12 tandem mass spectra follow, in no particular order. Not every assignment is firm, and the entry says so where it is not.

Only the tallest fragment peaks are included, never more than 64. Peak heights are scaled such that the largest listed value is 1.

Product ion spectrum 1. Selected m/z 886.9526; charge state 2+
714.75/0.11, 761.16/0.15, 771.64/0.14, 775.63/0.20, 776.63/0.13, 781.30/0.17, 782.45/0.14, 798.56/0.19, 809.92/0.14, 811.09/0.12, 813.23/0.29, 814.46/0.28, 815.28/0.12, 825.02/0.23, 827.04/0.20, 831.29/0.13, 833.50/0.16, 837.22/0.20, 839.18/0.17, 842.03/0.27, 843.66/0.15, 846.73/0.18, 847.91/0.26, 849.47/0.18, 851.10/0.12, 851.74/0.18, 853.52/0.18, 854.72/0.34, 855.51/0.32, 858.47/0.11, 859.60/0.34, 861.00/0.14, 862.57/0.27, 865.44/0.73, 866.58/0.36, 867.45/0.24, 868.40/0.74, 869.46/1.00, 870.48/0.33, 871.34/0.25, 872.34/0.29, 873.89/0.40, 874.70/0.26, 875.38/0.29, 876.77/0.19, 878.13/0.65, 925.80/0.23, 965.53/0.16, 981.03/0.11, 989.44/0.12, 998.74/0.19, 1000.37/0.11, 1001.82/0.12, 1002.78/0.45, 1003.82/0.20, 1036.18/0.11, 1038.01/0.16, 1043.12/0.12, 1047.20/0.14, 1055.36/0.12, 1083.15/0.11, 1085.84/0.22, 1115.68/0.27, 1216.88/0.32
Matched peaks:
m/z 878.13: prec-H2O^2+
m/z 1002.78: y10
m/z 1216.88: y12
m/z 1115.68: y11
m/z 1003.82: y10 iso1
m/z 775.63: y8
m/z 998.74: b9
m/z 771.64: b7
Proposed sequence: QAEVETLLNGGGSIQEK 90%
Precursor mass error: -2.6 ppm | Share of listed intensity explained: 16% | Measured neutral mass: 1771.891 Da

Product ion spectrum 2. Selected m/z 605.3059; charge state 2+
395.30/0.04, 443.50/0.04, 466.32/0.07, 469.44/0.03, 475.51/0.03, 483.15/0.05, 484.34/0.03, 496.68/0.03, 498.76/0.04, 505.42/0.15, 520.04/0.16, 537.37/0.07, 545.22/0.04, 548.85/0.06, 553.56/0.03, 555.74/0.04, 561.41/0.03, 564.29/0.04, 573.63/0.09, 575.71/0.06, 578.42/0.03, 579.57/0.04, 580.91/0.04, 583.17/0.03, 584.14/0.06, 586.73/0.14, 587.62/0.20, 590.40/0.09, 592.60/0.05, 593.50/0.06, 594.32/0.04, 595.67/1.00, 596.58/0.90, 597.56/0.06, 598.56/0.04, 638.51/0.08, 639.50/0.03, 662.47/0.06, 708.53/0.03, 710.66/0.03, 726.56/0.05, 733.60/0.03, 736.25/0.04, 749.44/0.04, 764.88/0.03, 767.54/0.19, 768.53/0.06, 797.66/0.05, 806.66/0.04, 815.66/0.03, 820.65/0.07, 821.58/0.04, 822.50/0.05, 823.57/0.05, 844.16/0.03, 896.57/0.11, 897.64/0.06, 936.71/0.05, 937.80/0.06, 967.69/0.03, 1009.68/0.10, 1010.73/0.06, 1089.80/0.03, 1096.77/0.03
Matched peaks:
m/z 767.54: y7
m/z 505.42: y9^2+
m/z 896.57: y8
m/z 1009.68: y9
m/z 638.51: y6
m/z 466.32: y4
m/z 537.37: y5
m/z 1010.73: y9 iso1
m/z 897.64: y8 iso1
m/z 768.53: y7 iso1
m/z 726.56: b7-H2O
m/z 395.30: y3
m/z 443.50: b4
m/z 639.50: y6 iso1
m/z 815.66: b8
m/z 1096.77: y10
Proposed sequence: LSLEETAATM[Oxidation]K 99%
Precursor mass error: +1.2 ppm | Share of listed intensity explained: 21% | Measured neutral mass: 1208.597 Da

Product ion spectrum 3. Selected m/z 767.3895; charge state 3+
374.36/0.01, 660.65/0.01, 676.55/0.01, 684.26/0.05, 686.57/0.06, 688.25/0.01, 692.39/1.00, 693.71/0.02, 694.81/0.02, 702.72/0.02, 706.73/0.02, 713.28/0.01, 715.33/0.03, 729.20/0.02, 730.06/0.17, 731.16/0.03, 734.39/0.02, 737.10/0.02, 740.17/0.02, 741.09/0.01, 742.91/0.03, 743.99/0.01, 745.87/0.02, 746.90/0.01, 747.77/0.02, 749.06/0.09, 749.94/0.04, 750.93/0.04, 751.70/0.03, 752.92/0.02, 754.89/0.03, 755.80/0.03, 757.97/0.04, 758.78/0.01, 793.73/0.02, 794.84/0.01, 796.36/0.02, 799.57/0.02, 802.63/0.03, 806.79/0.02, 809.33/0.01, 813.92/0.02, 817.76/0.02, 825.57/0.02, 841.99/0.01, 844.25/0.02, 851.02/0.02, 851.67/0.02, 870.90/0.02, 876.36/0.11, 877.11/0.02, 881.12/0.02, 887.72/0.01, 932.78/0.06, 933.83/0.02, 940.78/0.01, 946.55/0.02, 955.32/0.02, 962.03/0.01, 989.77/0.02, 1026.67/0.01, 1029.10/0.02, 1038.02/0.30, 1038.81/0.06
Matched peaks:
m/z 692.39: y17^3+
m/z 730.06: y18^3+
m/z 876.36: y14^2+ or b15^2+
m/z 802.63: y13^2+
m/z 715.33: b12^2+
Proposed sequence: [Acetyl]-ALPLLM[Oxidation]NNNEFNHALEVFR 90%
Precursor mass error: +2.1 ppm | Share of listed intensity explained: 44% | Measured neutral mass: 2299.147 Da

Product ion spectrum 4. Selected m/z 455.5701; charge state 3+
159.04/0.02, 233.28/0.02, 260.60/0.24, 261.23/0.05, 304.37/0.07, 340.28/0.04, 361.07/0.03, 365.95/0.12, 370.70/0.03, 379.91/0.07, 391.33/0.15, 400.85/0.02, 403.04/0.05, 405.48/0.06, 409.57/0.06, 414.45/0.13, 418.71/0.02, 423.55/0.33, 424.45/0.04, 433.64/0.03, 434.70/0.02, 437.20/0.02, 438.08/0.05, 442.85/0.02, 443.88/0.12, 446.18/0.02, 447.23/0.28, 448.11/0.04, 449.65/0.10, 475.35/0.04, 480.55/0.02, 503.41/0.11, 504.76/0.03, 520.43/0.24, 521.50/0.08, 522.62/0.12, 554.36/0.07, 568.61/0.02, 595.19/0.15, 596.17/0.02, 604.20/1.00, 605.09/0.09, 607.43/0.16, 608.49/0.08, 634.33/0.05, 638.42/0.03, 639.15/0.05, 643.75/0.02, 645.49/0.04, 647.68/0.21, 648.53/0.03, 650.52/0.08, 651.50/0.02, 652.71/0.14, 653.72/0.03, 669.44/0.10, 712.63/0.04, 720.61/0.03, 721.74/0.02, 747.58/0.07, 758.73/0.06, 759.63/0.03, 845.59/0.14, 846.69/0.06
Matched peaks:
m/z 604.20: y10^2+
m/z 423.55: b8^2+ or y3
m/z 520.43: y4
m/z 647.68: y11^2+
m/z 607.43: y5
m/z 391.33: b4-H2O
m/z 845.59: b8
m/z 414.45: b8-H2O^2+
m/z 522.62: y9^2+
m/z 503.41: y4-NH3
m/z 449.65: prec-H2O^3+
m/z 521.50: y4 iso1
m/z 608.49: y5 iso1
m/z 379.91: b7^2+
m/z 846.69: b8 iso1
m/z 645.49: b6
m/z 720.61: y6
m/z 361.07: y6^2+
Proposed sequence: ASYSHVLSPFTR 99%
Precursor mass error: +0.0 ppm | Share of listed intensity explained: 54% | Measured neutral mass: 1363.688 Da

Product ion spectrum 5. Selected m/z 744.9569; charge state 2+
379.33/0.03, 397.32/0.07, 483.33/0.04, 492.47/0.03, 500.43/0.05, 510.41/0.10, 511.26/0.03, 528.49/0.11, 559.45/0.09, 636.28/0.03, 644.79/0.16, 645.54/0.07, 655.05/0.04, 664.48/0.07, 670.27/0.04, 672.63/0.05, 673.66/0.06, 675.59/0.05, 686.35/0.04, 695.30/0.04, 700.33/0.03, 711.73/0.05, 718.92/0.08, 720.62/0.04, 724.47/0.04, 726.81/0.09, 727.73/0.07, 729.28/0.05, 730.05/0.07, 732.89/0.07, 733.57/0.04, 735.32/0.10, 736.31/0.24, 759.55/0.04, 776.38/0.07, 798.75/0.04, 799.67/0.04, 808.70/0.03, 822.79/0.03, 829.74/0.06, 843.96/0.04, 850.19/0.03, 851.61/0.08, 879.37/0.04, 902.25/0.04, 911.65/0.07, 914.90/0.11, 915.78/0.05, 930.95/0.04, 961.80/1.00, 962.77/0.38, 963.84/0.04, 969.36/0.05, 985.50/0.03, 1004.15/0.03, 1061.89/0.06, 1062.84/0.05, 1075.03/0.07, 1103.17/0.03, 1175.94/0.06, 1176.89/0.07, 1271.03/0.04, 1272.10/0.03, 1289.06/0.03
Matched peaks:
m/z 961.80: y9
m/z 962.77: y9 iso1
m/z 736.31: prec-H2O^2+
m/z 528.49: b5
m/z 510.41: b5-H2O
m/z 1175.94: y11
m/z 1271.03: y12-H2O
m/z 511.26: b5-H2O iso1
m/z 1272.10: y12-H2O iso1
m/z 1289.06: y12
Proposed sequence: LSLTLPSLVFSALK 90%
Precursor mass error: +2.0 ppm | Share of listed intensity explained: 41% | Measured neutral mass: 1487.899 Da

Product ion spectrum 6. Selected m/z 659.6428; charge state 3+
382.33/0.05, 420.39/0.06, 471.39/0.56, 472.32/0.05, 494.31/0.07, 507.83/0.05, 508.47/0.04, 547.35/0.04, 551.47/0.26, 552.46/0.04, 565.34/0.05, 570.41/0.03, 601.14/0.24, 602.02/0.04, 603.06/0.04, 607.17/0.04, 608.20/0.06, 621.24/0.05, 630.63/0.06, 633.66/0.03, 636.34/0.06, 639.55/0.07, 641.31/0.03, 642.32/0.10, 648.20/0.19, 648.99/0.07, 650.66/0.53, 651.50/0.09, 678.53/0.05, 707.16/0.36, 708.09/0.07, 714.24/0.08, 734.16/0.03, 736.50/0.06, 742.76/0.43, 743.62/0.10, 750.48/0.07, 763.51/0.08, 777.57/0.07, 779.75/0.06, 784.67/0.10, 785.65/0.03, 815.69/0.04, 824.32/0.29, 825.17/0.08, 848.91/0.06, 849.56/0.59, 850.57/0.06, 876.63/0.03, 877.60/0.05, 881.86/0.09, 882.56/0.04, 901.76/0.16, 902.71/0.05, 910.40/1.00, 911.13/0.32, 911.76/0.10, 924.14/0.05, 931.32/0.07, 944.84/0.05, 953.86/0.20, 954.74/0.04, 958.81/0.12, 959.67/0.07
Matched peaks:
m/z 910.40: y17^2+
m/z 849.56: b17-H2O^2+
m/z 650.66: y12^2+
m/z 742.76: y14^2+
m/z 707.16: y13^2+
m/z 824.32: y15^2+
m/z 551.47: y10^2+ or y5
m/z 601.14: y11^2+ or y17-H2O^3+
m/z 953.86: y18^2+
m/z 901.76: b18^2+ or y17-NH3^2+
m/z 881.86: y16^2+
m/z 714.24: b14^2+
m/z 494.31: b5
m/z 565.34: b6
Proposed sequence: ASGDYAIVVSHNPDMGTSR 99%
Precursor mass error: +0.4 ppm | Share of listed intensity explained: 54% | Measured neutral mass: 1975.907 Da

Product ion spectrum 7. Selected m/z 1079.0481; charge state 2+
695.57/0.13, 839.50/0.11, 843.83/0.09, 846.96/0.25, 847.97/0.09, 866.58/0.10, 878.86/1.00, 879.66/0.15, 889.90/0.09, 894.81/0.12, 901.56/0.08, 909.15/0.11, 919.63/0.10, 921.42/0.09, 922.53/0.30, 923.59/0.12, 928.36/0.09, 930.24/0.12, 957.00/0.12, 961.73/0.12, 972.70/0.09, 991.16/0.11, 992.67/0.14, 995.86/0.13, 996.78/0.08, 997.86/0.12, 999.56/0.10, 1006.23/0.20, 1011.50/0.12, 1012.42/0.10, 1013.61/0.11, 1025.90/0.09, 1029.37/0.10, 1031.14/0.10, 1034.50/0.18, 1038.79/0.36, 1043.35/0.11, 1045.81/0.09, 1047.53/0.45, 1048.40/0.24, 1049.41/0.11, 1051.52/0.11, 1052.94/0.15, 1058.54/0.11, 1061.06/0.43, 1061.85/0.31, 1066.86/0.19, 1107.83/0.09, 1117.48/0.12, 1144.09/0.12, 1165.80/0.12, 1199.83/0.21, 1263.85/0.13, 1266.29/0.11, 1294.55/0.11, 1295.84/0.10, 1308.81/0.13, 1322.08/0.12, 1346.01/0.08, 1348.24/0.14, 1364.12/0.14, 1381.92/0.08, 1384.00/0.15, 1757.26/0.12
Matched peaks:
m/z 878.86: y17^2+
m/z 1066.86: y10
m/z 1384.00: y13
m/z 992.67: b11
m/z 695.57: y5
m/z 995.86: y9
m/z 1263.85: b14
m/z 1165.80: y11
m/z 894.81: y8
m/z 996.78: y9 iso1
Proposed sequence: AATASPGM[Oxidation]AAM[Oxidation]VATGAAFLFLR 90%
Precursor mass error: +2.7 ppm | Share of listed intensity explained: 22% | Measured neutral mass: 2156.082 Da

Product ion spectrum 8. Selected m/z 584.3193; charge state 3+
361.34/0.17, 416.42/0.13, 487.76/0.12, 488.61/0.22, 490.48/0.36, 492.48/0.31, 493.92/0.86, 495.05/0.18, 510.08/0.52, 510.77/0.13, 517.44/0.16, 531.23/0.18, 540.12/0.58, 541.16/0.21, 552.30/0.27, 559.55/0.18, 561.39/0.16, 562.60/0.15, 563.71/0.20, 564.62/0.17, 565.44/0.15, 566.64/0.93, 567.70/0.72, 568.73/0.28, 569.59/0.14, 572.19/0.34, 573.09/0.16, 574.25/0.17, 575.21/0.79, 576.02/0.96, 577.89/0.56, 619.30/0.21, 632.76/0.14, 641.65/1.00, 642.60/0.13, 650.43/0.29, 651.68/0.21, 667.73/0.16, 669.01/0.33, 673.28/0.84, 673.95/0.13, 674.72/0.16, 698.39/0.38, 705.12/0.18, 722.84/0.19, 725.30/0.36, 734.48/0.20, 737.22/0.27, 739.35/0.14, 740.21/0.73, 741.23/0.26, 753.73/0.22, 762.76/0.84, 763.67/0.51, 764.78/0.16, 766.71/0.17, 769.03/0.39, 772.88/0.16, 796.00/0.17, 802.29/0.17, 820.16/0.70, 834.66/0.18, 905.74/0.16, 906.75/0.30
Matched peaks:
m/z 673.28: y6
m/z 575.21: b12^2+
m/z 540.12: b11^2+
m/z 725.30: b15^2+
m/z 490.48: b10^2+
m/z 632.76: b13^2+
m/z 416.42: y3
Proposed sequence: VVGQEPAVQAVADAIQR 90%
Precursor mass error: -0.7 ppm | Share of listed intensity explained: 15% | Measured neutral mass: 1749.936 Da

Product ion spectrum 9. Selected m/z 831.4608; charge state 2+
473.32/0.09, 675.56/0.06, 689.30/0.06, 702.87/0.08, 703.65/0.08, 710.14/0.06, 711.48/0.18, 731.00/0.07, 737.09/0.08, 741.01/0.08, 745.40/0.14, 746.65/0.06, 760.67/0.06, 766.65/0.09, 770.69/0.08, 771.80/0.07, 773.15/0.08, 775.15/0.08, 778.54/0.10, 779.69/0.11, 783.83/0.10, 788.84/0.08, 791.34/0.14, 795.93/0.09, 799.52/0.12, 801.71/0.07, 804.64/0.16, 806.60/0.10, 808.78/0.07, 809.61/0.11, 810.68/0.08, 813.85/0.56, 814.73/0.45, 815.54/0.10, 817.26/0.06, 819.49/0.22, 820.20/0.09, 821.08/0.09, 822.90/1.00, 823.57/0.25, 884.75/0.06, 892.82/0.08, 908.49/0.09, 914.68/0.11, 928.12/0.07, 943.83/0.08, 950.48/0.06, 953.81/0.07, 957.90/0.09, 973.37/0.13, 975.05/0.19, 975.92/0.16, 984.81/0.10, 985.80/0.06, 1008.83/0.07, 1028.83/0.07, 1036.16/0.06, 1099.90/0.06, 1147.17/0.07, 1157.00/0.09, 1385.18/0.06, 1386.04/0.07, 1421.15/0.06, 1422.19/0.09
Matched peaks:
m/z 822.90: prec-H2O^2+
m/z 984.81: y9
m/z 1157.00: y11
m/z 473.32: y4
m/z 985.80: y9 iso1
m/z 1099.90: y10
Proposed sequence: QIYTGDGLEIVVINK 90%
Precursor mass error: +2.1 ppm | Share of listed intensity explained: 18% | Measured neutral mass: 1660.907 Da

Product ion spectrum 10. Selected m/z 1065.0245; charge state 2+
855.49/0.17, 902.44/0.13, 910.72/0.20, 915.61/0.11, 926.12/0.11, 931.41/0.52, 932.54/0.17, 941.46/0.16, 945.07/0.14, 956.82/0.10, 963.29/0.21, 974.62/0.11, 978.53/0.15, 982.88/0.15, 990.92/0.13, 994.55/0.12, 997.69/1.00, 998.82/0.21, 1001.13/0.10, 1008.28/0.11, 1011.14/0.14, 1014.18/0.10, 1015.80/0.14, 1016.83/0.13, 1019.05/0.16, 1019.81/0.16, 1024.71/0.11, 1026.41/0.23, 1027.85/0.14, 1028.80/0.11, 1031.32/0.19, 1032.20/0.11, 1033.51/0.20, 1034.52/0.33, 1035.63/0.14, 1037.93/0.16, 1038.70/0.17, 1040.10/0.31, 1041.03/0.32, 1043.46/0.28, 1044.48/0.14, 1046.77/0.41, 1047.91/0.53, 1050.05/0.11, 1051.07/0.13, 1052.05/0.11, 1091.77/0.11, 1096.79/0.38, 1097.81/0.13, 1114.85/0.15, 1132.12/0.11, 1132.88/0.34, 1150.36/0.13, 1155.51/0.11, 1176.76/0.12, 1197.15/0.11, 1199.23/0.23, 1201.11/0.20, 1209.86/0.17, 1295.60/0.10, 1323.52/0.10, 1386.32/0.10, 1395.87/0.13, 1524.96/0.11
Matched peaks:
m/z 997.69: y9
m/z 1096.79: y10
m/z 1132.88: b11
m/z 998.82: y9 iso1
m/z 910.72: y8
m/z 1209.86: y11
m/z 1114.85: b11-H2O
m/z 1015.80: b10-H2O
m/z 1395.87: y13
m/z 1097.81: y10 iso1
m/z 1524.96: y14
Proposed sequence: GILGYTEDALVSTDFIGDSR 90%
Precursor mass error: +0.9 ppm | Share of listed intensity explained: 25% | Measured neutral mass: 2128.034 Da

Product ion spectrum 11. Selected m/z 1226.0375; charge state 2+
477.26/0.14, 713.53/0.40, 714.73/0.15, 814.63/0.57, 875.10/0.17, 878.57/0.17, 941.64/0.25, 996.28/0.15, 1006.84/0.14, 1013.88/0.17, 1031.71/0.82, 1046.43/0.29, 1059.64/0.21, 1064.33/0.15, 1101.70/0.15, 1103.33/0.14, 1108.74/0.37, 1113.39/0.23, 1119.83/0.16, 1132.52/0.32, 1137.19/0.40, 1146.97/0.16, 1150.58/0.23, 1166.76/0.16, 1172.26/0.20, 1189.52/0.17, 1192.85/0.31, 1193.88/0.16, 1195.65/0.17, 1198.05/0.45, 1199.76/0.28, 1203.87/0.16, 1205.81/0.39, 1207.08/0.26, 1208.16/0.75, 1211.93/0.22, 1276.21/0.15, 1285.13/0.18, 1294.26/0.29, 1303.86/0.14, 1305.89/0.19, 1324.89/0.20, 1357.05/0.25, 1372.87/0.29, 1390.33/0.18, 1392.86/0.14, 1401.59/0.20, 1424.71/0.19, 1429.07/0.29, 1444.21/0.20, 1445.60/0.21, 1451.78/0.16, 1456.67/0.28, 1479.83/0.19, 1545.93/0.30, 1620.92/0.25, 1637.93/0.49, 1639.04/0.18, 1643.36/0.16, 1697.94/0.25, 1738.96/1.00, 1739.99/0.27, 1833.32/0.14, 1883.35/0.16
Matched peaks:
m/z 1738.96: b16
m/z 814.63: y8
m/z 1637.93: b15
m/z 713.53: y7
m/z 1739.99: b16 iso1
m/z 1620.92: y15
m/z 1479.83: b13
m/z 1639.04: b15 iso1
m/z 1451.78: a13
m/z 1119.83: y11
m/z 1101.70: y11-H2O
Proposed sequence: SLEDLSGENEEEM[Oxidation]SATPAALQDV 90%
Precursor mass error: -1.6 ppm | Share of listed intensity explained: 23% | Measured neutral mass: 2450.060 Da

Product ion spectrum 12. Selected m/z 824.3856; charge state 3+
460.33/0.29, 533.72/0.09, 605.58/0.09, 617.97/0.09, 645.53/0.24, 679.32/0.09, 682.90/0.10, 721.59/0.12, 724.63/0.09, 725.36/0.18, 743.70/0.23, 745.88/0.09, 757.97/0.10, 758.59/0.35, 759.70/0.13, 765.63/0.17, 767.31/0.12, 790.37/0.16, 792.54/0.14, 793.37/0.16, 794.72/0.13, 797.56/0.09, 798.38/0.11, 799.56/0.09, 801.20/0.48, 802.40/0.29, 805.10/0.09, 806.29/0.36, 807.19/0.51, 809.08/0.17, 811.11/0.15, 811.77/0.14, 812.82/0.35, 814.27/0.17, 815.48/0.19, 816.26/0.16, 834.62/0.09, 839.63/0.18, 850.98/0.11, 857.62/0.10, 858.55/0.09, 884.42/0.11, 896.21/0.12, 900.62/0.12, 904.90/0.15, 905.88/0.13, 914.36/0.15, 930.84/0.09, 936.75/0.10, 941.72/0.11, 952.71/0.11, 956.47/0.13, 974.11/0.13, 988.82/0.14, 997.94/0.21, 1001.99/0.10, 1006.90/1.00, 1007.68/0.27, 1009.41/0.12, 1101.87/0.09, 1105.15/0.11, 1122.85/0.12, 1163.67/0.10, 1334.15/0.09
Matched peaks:
m/z 1006.90: b18^2+
m/z 801.20: b14^2+
m/z 806.29: y14^2+
m/z 758.59: y7
m/z 460.33: y4
m/z 645.53: y6
m/z 743.70: b13^2+
m/z 914.36: b16^2+
m/z 759.70: y7 iso1
m/z 857.62: b15^2+
m/z 617.97: y11^2+
Proposed sequence: SGSELEKEDDFFTDIINAPSEK 80%
Measured neutral mass: 2470.135 Da

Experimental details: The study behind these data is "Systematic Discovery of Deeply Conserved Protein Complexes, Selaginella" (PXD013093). Species of origin: Selaginella moellendorffii. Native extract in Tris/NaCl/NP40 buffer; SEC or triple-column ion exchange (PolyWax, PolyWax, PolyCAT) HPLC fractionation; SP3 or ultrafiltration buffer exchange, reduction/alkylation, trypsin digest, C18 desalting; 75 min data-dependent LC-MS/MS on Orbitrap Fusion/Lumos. The peptides result from digestion with trypsin. Spectra were acquired on Orbitrap Fusion Lumos. Fragments were measured at unit resolution, so match them within 0.5 m/z.